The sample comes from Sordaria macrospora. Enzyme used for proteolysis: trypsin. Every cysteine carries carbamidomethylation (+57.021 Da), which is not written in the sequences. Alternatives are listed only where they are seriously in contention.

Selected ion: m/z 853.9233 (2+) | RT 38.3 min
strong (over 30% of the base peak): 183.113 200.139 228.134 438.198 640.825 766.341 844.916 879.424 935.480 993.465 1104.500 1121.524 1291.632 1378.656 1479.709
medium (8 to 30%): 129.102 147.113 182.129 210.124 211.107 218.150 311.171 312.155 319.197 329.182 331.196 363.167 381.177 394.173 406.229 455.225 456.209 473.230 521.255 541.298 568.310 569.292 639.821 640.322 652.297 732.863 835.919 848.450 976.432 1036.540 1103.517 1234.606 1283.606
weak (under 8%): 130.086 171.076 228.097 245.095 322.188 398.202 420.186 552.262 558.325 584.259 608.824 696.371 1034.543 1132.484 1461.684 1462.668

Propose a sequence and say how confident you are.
{"QVTSGIQNLNMDSTAK": "firm, 99%"}

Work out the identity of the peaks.
147.113: y1
218.150: y2
319.197: y3
406.229: y4
521.255: y5
652.297: y6
766.341: y7
879.424: y8
993.465: y9
1121.524: y10
1234.606: y11
1291.632: y12
1378.656: y13
1479.709: y14
228.134: b2
329.182: b3
473.230: b5
129.102: y1-18
130.086: y1-17
976.432: y9-17
1103.517: y10-18
1104.500: y10-17
552.262: y10-18^2+
210.124: b2-18
211.107: b2-17
311.171: b3-18
312.155: b3-17
398.202: b4-18
455.225: b5-18
456.209: b5-17
568.310: b6-18
569.292: b6-17
696.371: b7-18
1283.606: b12-18
200.139: a2
844.916: parent-18^2+